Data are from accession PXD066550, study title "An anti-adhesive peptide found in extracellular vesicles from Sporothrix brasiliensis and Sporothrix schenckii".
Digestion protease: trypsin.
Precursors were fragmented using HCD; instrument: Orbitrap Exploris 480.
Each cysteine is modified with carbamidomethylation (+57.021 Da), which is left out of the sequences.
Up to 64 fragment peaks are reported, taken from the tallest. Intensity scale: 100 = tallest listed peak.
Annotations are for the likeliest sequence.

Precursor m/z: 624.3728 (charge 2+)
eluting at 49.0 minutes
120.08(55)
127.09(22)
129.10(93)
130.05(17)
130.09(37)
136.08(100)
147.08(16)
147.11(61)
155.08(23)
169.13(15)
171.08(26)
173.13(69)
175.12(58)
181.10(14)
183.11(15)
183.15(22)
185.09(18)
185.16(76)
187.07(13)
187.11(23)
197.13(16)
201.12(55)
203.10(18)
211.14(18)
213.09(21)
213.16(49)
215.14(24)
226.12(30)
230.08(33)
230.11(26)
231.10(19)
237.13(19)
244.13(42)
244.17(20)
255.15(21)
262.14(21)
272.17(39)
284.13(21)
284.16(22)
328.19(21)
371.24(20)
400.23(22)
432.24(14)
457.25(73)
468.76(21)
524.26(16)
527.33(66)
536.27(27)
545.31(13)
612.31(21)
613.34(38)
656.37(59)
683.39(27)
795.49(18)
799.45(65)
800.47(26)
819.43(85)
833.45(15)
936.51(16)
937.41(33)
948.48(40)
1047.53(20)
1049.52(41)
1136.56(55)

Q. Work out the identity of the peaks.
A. 129.10 (y1-H2O), 130.09 (y1-NH3), 147.11 (y1), 185.16 (a2), 213.16 (b2), 244.13 (y2-H2O), 262.14 (y2), 400.23 (y7++), 468.76 (y8++), 799.45 (y7), 936.51 (y8)

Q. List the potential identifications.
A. {"IVVHPELVVDK": "high"}

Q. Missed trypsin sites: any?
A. None present.

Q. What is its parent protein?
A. Endoplasmic reticulum-Golgi intermediate compartment protein (ERV46, A0ABP0BIL1, Sporothrix eucalyptigena), residues 52 to 62 (other genes whose proteins hold it: 1).

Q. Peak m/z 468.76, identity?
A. You are looking at y8++ at m/z 468.76, which corresponds to the last 8 residues (HPELVVDK), charge 2+.

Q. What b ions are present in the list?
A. b2.